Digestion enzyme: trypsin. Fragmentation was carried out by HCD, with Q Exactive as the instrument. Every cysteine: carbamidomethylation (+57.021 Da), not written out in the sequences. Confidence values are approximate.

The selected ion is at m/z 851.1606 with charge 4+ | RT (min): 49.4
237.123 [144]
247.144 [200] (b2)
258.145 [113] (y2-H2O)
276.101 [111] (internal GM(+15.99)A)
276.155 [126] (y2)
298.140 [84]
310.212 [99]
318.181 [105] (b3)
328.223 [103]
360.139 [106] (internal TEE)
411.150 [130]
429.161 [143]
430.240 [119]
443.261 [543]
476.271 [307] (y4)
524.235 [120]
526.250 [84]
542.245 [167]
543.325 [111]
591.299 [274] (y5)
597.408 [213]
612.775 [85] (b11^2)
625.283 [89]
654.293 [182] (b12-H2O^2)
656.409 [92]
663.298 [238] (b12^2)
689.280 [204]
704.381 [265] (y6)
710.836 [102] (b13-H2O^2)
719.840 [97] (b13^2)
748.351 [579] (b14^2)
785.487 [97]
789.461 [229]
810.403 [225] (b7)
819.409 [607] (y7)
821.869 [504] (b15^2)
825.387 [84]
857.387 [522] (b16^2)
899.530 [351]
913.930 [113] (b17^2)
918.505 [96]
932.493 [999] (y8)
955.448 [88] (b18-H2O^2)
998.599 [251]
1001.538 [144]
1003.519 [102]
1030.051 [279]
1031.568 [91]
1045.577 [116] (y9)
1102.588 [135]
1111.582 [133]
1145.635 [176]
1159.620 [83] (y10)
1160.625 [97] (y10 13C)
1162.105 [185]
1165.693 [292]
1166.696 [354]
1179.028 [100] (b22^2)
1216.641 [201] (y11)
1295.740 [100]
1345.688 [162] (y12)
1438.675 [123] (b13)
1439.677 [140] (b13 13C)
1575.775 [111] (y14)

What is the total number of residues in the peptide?
The peptide is 31 residues long.

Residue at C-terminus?
K, lysine.

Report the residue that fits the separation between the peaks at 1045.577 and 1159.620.
A difference of 114.043 is observed; it matches asparagine (N), residue mass 114.043.

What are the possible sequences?
FVAAFHHPSDDTIGM(+15.99)AITEEGNILDIDSLEK [99%]

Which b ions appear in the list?
b2, b3, b7, b11, b12, b13, b14, b15, b16, b17 and b22.

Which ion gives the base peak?
The ion y8 accounts for m/z 932.493: the last 8 residues (LDIDSLEK), charge 1+.

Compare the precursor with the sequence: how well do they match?
Theoretical m/z 851.1606; mass error 0.0 ppm.

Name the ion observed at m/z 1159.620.
The identity of the m/z 1159.620 peak is y10: the last 10 residues (NILDIDSLEK), charge 1+.